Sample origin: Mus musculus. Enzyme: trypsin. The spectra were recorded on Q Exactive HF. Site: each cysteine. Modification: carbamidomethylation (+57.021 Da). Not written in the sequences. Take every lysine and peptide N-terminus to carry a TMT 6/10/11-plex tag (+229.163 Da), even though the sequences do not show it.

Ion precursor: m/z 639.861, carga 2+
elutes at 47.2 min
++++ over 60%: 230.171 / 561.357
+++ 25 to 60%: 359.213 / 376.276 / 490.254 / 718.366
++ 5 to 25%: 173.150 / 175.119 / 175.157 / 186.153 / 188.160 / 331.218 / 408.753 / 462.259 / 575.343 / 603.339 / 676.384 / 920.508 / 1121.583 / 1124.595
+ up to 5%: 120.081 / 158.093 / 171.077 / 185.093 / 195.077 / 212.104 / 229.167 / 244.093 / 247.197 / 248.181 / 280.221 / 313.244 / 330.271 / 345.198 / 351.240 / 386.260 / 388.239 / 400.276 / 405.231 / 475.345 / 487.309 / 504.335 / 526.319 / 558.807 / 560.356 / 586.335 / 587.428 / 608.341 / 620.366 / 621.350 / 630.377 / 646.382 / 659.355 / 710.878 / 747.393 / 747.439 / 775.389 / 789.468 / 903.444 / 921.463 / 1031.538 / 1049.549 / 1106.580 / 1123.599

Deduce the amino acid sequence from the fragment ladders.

For the precursor at m/z 639.861 in charge state 2+, the neutral mass is 1277.707 Da.

y-ion ladder, read starting at the C-terminus, from H2O plus a proton (19.018):
y1 376.276: +357.258 = K(+229.16)
y2 504.335: +128.059 = Q
y3 561.357: +57.022 = G
y4 676.384: +115.027 = tentatively D
y5 789.468: +113.084 = L/I
y6 920.508: +131.040 = M
The last y ion falls 358.21 short of MH+, which corresponds to E with the terminal +229.16

For the b series, read from the N-terminus and start from a proton (1.007):
b1 359.213: +358.206 = E with the terminal +229.16
b2 490.254: +131.041 = M
b3 603.339: +113.085 = L/I
b4 718.366: +115.027 = tentatively D
b5 775.389: +57.023 = G
b6 903.444: +128.055 = Q
Gap between the last b ion and the whole peptide (MH+, less water): 357.26 = K(+229.16)

Reading, N- to C-terminus: EML<115.027>GQK (unresolved stretches are given as masses). L = Leu or Ile.

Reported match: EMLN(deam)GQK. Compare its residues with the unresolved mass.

- N(deam): calculated 115.027, observed 115.027
Whole peptide: calculated 1277.706 Da, measured 1277.707.

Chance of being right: 0.99
Fragment annotation:
376.276,y(1)
504.335,y(2)
561.357,y(3)
676.384,y(4)
789.468,y(5)
920.508,y(6)
359.213,b(1)
490.254,b(2)
603.339,b(3)
718.366,b(4)
775.389,b(5)
903.444,b(6)
487.309,y(2)-NH3
659.355,y(4)-NH3
331.218,a(1)
462.259,a(2)
575.343,a(3)
747.393,a(5)
230.171,tag ion